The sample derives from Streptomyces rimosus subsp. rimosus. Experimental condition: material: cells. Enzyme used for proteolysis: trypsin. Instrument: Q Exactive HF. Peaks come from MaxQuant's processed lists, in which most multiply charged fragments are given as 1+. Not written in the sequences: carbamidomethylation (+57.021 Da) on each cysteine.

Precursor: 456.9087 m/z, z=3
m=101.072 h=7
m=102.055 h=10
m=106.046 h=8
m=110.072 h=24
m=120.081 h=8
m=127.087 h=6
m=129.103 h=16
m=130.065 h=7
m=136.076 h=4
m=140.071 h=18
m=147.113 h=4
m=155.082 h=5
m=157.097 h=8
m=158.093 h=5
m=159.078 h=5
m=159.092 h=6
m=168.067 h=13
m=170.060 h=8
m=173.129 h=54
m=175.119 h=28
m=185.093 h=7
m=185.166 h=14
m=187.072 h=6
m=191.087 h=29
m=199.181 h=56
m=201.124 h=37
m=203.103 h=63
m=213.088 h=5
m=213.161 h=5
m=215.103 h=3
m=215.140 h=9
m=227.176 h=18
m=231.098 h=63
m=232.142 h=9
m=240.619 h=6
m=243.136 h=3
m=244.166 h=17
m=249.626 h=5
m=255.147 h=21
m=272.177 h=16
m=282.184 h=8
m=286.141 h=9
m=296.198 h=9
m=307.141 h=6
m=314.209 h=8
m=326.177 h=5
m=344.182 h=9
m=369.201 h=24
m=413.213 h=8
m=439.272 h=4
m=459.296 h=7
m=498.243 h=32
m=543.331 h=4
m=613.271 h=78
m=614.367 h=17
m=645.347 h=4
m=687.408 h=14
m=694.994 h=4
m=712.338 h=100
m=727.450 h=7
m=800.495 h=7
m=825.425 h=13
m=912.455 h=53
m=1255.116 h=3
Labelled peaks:
ion	m/z
immonium E	102.055
immonium H	110.072
y1-NH3	158.093
internal-LS-CO	173.129
y1	175.119
internal-LV-CO	185.166
internal-LL-CO	199.181
internal-LS	201.124
a2	203.103
b2-H2O	213.088
internal-LV	213.161
internal-VD	215.103
internal-EL-CO	215.140
internal-LL	227.176
b2	231.098
y2	232.142
y4-H2O++	240.619
internal-EL	243.136
y4++	249.626
internal-LLS-H2O	296.198
y5++	307.141
internal-LLS	314.209
b3	344.182
y3	369.201
y7++	413.213
y4	498.243
y5	613.271
y6	712.338
y7	825.425
y8	912.455
Top candidate: TELLSLVDEHGR
Reliability: very high
Modified residues: none | Chemical formula: C58H97N17O21 | Calculated monoisotopic mass: 1367.7045 Da | Error: -0.2 ppm | Bonds covered: 10 of 11 | From protein: ATP-binding protein (SRIMR7_13685, A0ABY3YYS5) | Residues: 37-48 | Measured neutral mass: 1367.704 Da